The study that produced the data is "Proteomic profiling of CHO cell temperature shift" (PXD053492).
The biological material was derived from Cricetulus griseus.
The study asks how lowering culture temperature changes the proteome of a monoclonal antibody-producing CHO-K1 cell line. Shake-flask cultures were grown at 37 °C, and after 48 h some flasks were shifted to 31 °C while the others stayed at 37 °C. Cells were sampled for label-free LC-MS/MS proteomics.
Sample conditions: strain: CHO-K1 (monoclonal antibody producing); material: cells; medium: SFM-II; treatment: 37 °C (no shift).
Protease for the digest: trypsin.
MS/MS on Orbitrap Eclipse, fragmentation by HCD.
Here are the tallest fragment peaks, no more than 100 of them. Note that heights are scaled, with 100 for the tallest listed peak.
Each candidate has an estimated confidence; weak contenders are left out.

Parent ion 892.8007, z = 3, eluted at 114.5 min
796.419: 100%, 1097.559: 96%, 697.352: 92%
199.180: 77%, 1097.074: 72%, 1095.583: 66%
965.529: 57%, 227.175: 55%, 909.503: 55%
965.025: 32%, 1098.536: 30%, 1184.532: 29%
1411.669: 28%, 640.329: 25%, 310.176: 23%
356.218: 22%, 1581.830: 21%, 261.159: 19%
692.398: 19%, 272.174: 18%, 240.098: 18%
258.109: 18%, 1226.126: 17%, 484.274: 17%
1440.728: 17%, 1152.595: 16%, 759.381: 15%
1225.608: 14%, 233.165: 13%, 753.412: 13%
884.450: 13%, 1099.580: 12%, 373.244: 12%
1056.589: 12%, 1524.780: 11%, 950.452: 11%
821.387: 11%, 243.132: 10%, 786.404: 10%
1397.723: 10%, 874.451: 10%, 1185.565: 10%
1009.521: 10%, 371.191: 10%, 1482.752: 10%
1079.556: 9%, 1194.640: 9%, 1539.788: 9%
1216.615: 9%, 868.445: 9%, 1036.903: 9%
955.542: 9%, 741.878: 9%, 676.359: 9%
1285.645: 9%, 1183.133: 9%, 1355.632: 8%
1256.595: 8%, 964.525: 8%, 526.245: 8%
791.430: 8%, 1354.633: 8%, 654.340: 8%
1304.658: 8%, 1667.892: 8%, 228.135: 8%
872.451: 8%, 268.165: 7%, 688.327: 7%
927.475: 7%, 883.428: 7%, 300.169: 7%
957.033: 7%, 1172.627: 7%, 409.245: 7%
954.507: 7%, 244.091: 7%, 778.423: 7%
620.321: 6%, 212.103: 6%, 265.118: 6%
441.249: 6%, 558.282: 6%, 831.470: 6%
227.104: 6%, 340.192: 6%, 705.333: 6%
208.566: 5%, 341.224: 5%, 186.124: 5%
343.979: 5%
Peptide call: LIEQPELADKVDMVWIVGGSSVYK
Posterior probability: 99%
Modifications: none | Molecular formula: C122H194N28O37S | Precursor error: -2.9 ppm | Explained intensity: 53% | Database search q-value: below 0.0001 | Precursor neutral mass: 2675.380 Da | Order not shown by the fragments: P5-L7, A8-D9, G19-S21, Y23-K24
Explained peaks: 199.180: a(2); 227.104: internal PE; 227.175: b(2); 240.098: internal EQ-H2O; 243.132: internal IE; 258.109: internal EQ; 272.174: internal WI-CO; 300.169: internal WI; 310.176: y(2); 356.218: b(3); 371.191: internal IEQ; 409.245: y(3); 484.274: b(4); 640.329: y(6); 654.340: y(12)-H2O²⁺; 676.359: b(12)²⁺; 697.352: y(7); 741.878: b(13)²⁺; 796.419: y(8); 884.450: b(15)²⁺; 909.503: y(9); 927.475: y(17)²⁺; 1009.521: b(9); 1095.583: y(10); 1097.074: y(20)²⁺; 1194.640: y(11); 1216.615: y(22)-H2O²⁺; 1225.608: y(22)²⁺; 1440.728: y(13); 1482.752: b(13); 1539.788: y(14); 1581.830: b(14); 1667.892: y(15)